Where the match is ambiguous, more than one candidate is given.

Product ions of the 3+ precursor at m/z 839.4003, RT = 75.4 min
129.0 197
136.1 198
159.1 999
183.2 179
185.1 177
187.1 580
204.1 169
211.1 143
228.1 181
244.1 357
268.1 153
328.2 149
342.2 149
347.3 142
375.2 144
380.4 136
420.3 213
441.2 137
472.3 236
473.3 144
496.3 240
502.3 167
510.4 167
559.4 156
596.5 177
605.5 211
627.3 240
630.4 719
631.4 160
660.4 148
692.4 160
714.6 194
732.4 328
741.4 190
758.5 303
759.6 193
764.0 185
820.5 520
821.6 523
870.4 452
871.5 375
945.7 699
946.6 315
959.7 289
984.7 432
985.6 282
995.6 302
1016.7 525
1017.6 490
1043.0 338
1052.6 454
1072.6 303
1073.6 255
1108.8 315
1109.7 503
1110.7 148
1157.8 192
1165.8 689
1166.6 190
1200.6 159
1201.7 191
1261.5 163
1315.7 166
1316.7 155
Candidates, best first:
1. SVLNNVIFCHQEDSNWPLSEGK (probable, 90%)
Modified residues: none; Formula: C110H166N30O36S; Theoretical neutral mass: 2515.1802 Da; Backbone bonds with an ion: 8 of 21; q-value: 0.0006; Protein match: DNA repair protein RAD50 (Rad50, P70388); Residues: 149-170; Organism: Mus musculus; Order taken from the database: S1-V2, N4-V6, I7-C9, H10-Q11, E12-W16, P17-L18, S19-E20, G21-K22
Identified fragments:
  159.1 Imm-W
  187.1 b2
  204.1 y2
  420.3 y4
  510.4 b5-H2O
  627.3 b6
  630.4 y6
  741.4 b13-H2O++
  764.0 y13++
  945.7 y16++
  1108.8 y19++
  1165.8 y20++
  1261.5 y11

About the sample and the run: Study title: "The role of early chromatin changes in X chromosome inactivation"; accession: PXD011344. This one is from Mus musculus. Sample details: strain: TX1072 female embryonic stem cell line or derived clone; material: embryonic stem cell nuclear extract; extract: anti-FLAG immunoprecipitation, on-bead digest. The peptides come from proteins digested with trypsin. Instrument: Orbitrap Fusion, HCD. MS2 resolution: low (0.5 m/z tolerance).